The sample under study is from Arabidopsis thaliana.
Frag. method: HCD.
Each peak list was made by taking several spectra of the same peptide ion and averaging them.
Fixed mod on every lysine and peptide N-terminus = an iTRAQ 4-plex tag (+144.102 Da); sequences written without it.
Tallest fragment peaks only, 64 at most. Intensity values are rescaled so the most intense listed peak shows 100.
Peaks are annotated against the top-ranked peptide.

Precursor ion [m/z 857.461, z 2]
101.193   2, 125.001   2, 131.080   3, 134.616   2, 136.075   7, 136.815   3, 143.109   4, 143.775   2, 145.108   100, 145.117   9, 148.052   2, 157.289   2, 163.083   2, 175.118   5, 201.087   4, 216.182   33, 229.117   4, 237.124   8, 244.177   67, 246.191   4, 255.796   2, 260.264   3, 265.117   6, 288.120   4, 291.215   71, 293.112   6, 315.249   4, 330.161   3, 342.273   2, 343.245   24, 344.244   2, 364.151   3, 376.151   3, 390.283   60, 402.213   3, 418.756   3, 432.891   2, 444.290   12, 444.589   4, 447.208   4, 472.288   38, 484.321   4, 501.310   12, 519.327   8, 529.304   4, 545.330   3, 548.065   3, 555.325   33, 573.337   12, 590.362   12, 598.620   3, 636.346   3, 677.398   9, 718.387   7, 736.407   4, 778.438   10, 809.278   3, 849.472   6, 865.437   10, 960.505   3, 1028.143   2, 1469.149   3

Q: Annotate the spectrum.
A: 145.108 = tag ion, 291.215 = y1, 244.177 = b1, 390.283 = y2, 472.288 = b3, 216.182 = a1, 555.325 = b4-H2O, 343.245 = b2, 444.290 = a3, 573.337 = b4, 501.310 = y3-H2O, 590.362 = y4, 778.438 = y6, 865.437 = b6, 677.398 = y5, 519.327 = y3, 237.124 = TY-CO internal, 136.075 = Y immonium, 718.387 = b5-H2O, 849.472 = y7, 265.117 = TY internal, 293.112 = YE internal, 229.117 = VE internal, 201.087 = EA internal, 288.120 = SAE internal, 315.249 = a2, 736.407 = b5, 330.161 = VET internal, 960.505 = y8-H2O, 364.151 = YEA internal, 344.244 = b2 M+1

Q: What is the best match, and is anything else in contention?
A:
1. VVETYEATSAEVK, probability 99%

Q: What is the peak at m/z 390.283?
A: Peak at m/z 390.283, assigned y2: the last 2 residues (VK), charge 1+.

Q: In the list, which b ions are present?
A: b1, b2, b3, b4, b5 and b6.

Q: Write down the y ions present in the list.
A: y1, y2, y3, y4, y5, y6 and y7.

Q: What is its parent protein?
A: Plasma membrane-associated cation-binding protein 1 (PCAP1, Q96262), residues 55 to 67.